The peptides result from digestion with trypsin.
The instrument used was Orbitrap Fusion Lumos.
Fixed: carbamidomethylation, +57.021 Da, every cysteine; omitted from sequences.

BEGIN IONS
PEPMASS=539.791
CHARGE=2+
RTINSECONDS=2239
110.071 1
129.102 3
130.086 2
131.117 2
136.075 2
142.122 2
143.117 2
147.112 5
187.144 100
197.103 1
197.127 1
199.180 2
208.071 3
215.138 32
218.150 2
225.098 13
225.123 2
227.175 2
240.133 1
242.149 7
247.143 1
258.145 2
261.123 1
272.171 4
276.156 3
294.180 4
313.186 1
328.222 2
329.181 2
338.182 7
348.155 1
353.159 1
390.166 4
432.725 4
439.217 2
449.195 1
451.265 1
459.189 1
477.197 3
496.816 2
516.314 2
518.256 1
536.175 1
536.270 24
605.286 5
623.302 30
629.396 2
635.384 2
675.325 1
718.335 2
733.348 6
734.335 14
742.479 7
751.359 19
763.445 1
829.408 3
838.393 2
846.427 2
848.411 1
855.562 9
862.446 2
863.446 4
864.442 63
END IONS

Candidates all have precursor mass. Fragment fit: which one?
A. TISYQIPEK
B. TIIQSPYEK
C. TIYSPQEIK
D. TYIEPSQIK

TIIQSPYEK, candidate B. The number of matched b and y ions is 5 for A, 10 for B, 4 for C and 1 for D.

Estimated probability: 99%
Marked peaks: [(129.102, "y1-H2O"), (130.086, "y1-NH3"), (136.075, "Y immonium"), (147.112, "y1"), (187.144, "a2"), (197.127, "b2-H2O"), (199.180, "internal II-CO"), (215.138, "b2"), (227.175, "internal II"), (242.149, "internal IQ"), (258.145, "y2-H2O"), (261.123, "internal PY"), (276.156, "y2"), (328.222, "b3"), (329.181, "internal IQS"), (348.155, "internal SPY"), (390.166, "internal PYE"), (432.725, "y7²⁺"), (439.217, "y3"), (477.197, "internal SPYE"), (518.256, "y4-H2O"), (536.270, "y4"), (605.286, "y5-H2O"), (623.302, "y5"), (733.348, "y6-H2O"), (734.335, "y6-NH3"), (751.359, "y6"), (846.427, "y7-H2O"), (864.442, "y7")]
Probably co-isolated: SHLIIAQVAK, charge 2, m/z 540.33; its peaks: y2 218.150, b2 225.098, b3 338.182, b4 451.265, y5 516.314, y6 629.396, b6 635.384, y7 742.479, b7 763.445, y8 855.562